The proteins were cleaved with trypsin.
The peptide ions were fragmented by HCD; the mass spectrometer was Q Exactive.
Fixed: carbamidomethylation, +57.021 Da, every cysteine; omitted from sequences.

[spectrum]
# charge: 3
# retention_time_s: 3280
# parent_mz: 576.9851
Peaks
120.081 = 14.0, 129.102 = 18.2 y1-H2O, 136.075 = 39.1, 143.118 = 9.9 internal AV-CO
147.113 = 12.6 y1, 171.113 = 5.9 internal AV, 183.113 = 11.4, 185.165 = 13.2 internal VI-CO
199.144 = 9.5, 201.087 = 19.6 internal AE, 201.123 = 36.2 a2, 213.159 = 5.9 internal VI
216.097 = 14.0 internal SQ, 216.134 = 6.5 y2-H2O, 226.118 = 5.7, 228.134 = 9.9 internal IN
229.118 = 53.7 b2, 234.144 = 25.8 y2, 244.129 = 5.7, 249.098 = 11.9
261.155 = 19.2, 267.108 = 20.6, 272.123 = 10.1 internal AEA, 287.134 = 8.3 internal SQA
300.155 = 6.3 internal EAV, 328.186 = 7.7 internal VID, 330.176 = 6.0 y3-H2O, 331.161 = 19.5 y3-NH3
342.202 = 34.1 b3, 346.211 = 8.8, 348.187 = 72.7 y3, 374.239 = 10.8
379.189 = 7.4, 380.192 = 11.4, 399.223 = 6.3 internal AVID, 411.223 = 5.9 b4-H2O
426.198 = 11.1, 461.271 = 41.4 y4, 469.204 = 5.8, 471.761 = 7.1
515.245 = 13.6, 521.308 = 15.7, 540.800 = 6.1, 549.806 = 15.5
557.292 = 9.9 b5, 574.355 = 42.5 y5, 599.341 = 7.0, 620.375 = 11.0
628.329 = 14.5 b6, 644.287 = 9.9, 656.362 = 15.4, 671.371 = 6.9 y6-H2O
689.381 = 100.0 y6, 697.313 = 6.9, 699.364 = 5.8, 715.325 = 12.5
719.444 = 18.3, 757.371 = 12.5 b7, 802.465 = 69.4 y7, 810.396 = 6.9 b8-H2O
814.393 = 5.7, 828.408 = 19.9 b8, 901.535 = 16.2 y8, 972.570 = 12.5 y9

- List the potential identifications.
  1) IDLSQAEAVIDLINSK (99%)
Likely also present: EHILLAHQVGVNYIVVFLNK, 4+, precursor 577.33. Ions: y2 261.155, b2 267.108, y3 374.239, b3 380.192, y4 521.308, y5 620.375, y6 719.444